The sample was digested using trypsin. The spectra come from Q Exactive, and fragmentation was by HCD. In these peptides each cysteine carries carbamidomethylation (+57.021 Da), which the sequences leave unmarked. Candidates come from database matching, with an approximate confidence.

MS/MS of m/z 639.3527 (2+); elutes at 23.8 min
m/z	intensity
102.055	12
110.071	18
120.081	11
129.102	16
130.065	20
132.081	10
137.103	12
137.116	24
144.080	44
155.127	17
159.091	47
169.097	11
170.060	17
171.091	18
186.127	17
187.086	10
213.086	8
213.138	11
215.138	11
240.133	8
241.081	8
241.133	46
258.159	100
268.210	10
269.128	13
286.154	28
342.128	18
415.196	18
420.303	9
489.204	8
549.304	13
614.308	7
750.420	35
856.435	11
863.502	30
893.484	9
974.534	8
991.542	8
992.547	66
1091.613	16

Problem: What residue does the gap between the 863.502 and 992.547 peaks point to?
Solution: The gap comes to 129.045. The residue that fits is glutamate (E), residue mass 129.043.

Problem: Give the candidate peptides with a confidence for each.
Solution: WVEISNEVR(+10)K(+8)
Conf.: confident, 99%

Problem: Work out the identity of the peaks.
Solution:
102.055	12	immonium E
110.071	18	none
120.081	11	none
129.102	16	none
130.065	20	none
132.081	10	none
137.103	12	none
137.116	24	y1-H2O
144.080	44	none
155.127	17	y1
159.091	47	immonium W
169.097	11	none
170.060	17	none
171.091	18	none
186.127	17	none
187.086	10	none
213.086	8	none
213.138	11	none
215.138	11	none
240.133	8	none
241.081	8	none
241.133	46	none
258.159	100	a2
268.210	10	none
269.128	13	none
286.154	28	b2
342.128	18	none
415.196	18	b3
420.303	9	y3
489.204	8	none
549.304	13	none
614.308	7	none
750.420	35	y6
856.435	11	none
863.502	30	y7
893.484	9	none
974.534	8	y8-H2O
991.542	8	none
992.547	66	y8
1091.613	16	y9

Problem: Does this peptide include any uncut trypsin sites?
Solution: Missed cleavages: none.